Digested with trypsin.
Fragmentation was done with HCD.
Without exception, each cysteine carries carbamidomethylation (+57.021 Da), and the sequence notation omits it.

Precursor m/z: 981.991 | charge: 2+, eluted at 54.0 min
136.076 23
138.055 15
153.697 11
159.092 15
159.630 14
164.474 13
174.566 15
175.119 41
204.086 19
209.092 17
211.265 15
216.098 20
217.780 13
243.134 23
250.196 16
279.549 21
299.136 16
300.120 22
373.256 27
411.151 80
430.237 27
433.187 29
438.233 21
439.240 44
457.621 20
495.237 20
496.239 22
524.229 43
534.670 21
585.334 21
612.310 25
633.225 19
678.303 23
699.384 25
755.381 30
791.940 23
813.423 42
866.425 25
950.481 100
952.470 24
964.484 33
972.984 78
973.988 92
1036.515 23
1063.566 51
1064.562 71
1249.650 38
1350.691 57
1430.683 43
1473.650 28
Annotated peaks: 175.119 is y1 +R, 373.256 is y3 +VV, 585.334 is y5 +PD, 699.384 is y6 +N, 813.423 is y7 +N, 950.481 is y8 +H, 1063.566 is y9 +I, 1249.650 is y10 +W, 1350.691 is y11 +T, 209.092 is b2-18, 411.151 is b4-18, 972.984 is precursor-18^2, 300.120 is int PSD, 159.092 is imm. W
Candidate sequences:
  EPSDLATWIHNNPDVVR - 99%
Mods: none
Formula: C86H131N25O28
Share of listed intensity explained: 39%
Neutral mass: 1961.967 Da
Stretches of unproven order: E1-A6, P13-D14